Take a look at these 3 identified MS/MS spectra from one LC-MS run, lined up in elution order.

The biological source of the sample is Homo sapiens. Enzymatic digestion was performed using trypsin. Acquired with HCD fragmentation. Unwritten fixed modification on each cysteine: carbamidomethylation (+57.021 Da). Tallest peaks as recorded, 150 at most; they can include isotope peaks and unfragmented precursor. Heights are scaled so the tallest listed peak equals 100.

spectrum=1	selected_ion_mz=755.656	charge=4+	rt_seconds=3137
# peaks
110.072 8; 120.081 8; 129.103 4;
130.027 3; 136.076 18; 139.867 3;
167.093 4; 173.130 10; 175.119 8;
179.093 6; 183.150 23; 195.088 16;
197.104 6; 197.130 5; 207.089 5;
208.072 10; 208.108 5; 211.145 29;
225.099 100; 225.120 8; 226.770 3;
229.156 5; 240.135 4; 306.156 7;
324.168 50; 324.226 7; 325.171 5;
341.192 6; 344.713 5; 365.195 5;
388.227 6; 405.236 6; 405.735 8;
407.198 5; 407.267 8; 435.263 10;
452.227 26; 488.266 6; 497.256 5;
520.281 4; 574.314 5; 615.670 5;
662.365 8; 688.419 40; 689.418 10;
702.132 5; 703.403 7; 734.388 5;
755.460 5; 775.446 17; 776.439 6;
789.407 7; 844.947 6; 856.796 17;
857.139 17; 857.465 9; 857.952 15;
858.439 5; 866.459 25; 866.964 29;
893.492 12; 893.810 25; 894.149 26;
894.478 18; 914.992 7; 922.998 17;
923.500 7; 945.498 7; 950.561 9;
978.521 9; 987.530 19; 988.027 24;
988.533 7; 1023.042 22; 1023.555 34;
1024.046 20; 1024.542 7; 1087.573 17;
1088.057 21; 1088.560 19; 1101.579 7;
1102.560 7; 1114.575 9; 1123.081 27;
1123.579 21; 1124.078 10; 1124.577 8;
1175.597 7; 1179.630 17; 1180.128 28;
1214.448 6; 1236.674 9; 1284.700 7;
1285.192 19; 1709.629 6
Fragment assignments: y1 +R at 175.12; y4 +NHA at 497.26; y6^2+ +RR at 405.24; y8^2+ +TE at 520.28; y14^2+ at 866.46; y15^2+ +I at 923.00; y15^3+ at 615.67; y16^2+ +E at 987.53; y17^2+ +A at 1023.04; y18^2+ +E at 1087.57; y19^2+ +A at 1123.08; y20^2+ +L at 1179.63; y22^2+ +PL at 1284.70; y22^3+ at 856.80; b2 +SH at 225.10; b3 +V at 324.17; b4 +Q at 452.23; b6 +PL at 662.37; b7 +L at 775.45; b7^2+ at 388.23; b9^2+ +AE at 488.27; b11 +AE at 1175.60; y14-17^2+ at 857.95; y16-18^2+ at 978.52; y19-17^2+ at 1114.58; b2-18 at 207.09; b3-18 at 306.16; a2 at 197.10; int. PL-28 at 183.15; int. PL at 211.15; int. PLL at 324.23; int. HVQ at 365.20; imm. H at 110.07; imm. F at 120.08; b3 iso1 at 325.17; y14^2+ iso1 at 866.96; y15^2+ iso1 at 923.50; y16^2+ iso1 at 988.03; y16^2+ iso2 at 988.53; y19^2+ iso1 at 1123.58; y19^2+ iso2 at 1124.08; y19^2+ iso3 at 1124.58; y20^2+ iso1 at 1180.13; y22^2+ iso1 at 1285.19
Shortlist:
#1 SHVQPLLAEAEISFTLMLTERRNHAR	99%
Theoretical neutral mass: 3018.5822 Da | Matched intensity: 58% | Taxon: Homo sapiens | Neutral mass: 3018.595 Da

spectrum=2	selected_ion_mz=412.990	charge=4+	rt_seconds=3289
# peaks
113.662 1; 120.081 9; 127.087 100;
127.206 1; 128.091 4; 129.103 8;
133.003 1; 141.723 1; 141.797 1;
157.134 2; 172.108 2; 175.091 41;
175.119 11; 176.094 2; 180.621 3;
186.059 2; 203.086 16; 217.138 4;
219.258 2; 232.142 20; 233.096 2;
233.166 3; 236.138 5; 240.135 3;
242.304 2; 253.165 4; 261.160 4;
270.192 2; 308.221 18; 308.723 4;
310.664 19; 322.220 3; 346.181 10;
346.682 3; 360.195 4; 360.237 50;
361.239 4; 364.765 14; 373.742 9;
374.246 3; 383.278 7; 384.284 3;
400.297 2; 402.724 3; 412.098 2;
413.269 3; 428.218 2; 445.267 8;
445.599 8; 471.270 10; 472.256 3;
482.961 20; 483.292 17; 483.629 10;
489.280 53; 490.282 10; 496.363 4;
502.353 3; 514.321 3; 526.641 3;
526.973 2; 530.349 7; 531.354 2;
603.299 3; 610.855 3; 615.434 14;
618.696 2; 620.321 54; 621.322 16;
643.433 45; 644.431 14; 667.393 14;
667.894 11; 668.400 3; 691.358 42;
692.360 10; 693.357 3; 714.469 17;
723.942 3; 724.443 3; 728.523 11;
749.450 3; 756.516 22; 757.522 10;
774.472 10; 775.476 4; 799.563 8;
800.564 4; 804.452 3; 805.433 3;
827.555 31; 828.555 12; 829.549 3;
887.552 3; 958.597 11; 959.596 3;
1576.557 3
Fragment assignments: y1 +R at 175.12; y2 +G at 232.14; y3 +K at 360.24; y3^2+ at 180.62; y4 +E at 489.28; y5 +M at 620.32; y5^2+ at 310.66; y6 +A at 691.36; y6^2+ at 346.18; y7 +L at 804.45; y7^2+ at 402.72; y10^2+ +RLF at 610.86; y11^2+ +L at 667.39; y11^3+ at 445.27; y12^2+ +L at 723.94; y12^3+ at 482.96; y13^3+ +M at 526.64; b2 +AM at 203.09; b8 at 958.60; y3-17^2+ at 172.11; y4-18 at 471.27; y4-17 at 472.26; y4-18^2+ at 236.14; y5-17 at 603.30; a2 at 175.09; int. LF-28 at 233.17; int. LF at 261.16; int. LR at 270.19; int. LFL at 374.25; int. LLR at 383.28; int. LLRL at 496.36; int. MLLR at 514.32; int. LRLF at 530.35; imm. F at 120.08; a2 iso1 at 176.09; y6^2+ iso1 at 346.68; y3 iso1 at 361.24; int. LLR iso1 at 384.28; y11^3+ iso1 at 445.60; y12^3+ iso1 at 483.29; y12^3+ iso2 at 483.63; y4 iso1 at 490.28; y13^3+ iso1 at 526.97; int. LRLF iso1 at 531.35; y5 iso1 at 621.32; y11^2+ iso1 at 667.89; y11^2+ iso2 at 668.40; y6 iso1 at 692.36; y6 iso2 at 693.36; y12^2+ iso1 at 724.44; b8 iso1 at 959.60
Shortlist:
#1 AMLLRLFLAMEKGR	99%
Theoretical neutral mass: 1647.9317 Da | Matched intensity: 57% | Taxon: Homo sapiens | Neutral mass: 1647.931 Da

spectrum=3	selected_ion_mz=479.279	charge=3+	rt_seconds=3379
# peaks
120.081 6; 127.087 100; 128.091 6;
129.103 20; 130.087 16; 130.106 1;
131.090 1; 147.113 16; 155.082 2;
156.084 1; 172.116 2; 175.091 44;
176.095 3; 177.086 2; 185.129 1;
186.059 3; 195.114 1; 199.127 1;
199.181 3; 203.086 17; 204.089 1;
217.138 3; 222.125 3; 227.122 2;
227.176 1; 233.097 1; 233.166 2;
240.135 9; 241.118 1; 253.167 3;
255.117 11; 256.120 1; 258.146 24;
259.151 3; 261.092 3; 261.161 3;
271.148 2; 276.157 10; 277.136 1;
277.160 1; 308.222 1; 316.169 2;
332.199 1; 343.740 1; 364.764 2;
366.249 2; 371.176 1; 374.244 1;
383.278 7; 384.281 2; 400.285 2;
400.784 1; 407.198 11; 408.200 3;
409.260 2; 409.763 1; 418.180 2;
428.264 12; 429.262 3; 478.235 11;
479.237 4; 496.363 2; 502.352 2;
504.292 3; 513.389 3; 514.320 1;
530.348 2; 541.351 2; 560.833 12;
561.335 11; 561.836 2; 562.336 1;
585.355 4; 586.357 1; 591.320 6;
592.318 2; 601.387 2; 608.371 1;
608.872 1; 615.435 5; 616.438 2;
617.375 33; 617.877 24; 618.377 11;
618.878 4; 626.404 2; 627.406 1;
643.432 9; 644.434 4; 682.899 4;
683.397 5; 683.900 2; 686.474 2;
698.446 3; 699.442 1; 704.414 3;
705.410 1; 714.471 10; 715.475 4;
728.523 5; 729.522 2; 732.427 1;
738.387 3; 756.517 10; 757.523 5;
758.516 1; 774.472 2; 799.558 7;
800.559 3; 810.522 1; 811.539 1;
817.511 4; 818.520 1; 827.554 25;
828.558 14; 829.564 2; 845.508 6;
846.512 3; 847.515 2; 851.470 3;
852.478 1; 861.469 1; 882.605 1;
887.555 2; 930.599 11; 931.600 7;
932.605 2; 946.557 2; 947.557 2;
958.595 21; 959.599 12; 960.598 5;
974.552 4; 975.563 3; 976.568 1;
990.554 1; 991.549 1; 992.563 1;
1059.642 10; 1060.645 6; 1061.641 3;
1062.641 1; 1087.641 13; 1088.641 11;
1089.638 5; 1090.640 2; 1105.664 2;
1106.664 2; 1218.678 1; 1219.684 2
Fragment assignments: y1 +K at 147.11; y2 +E at 276.16; y3 +M at 407.20; y5 +LA at 591.32; y6 +F at 738.39; y7 +L at 851.47; y8^2+ +R at 504.29; y9^2+ +L at 560.83; y10^2+ +L at 617.38; y11^2+ +M at 682.90; b2 +AM at 203.09; b3 +L at 316.17; b5 +LR at 585.36; b6 +L at 698.45; b7 +F at 845.51; b8 +L at 958.60; y1-18 at 129.10; y1-17 at 130.09; y2-18 at 258.15; y8-17 at 990.55; y10-18^2+ at 608.37; a2 at 175.09; a7 at 817.51; a8 at 930.60; int. FLA at 332.20; int. LFL at 374.24; int. LLR at 383.28; int. LLRL at 496.36; int. MLLR at 514.32; int. LRLF at 530.35; imm. F at 120.08; y1-18 iso1 at 130.11; y1-17 iso1 at 131.09; a2 iso1 at 176.10; b2 iso1 at 204.09; y2-18 iso1 at 259.15; y2 iso1 at 277.16; int. LLR iso1 at 384.28; y3 iso1 at 408.20; y9^2+ iso1 at 561.34; y9^2+ iso2 at 561.84; y9^2+ iso3 at 562.34; b5 iso1 at 586.36; y5 iso1 at 592.32; y10-18^2+ iso1 at 608.87; y10^2+ iso1 at 617.88; y10^2+ iso2 at 618.38; y10^2+ iso3 at 618.88; y11^2+ iso1 at 683.40; y11^2+ iso2 at 683.90; a7 iso1 at 818.52; b7 iso1 at 846.51; b7 iso2 at 847.52; y7 iso1 at 852.48; a8 iso1 at 931.60; a8 iso2 at 932.61; b8 iso1 at 959.60; b8 iso2 at 960.60; y8-17 iso1 at 991.55
Shortlist:
#1 AMLLRLFLAMEK	99%
Theoretical neutral mass: 1434.8091 Da | Matched intensity: 49% | Taxon: Homo sapiens | Neutral mass: 1434.815 Da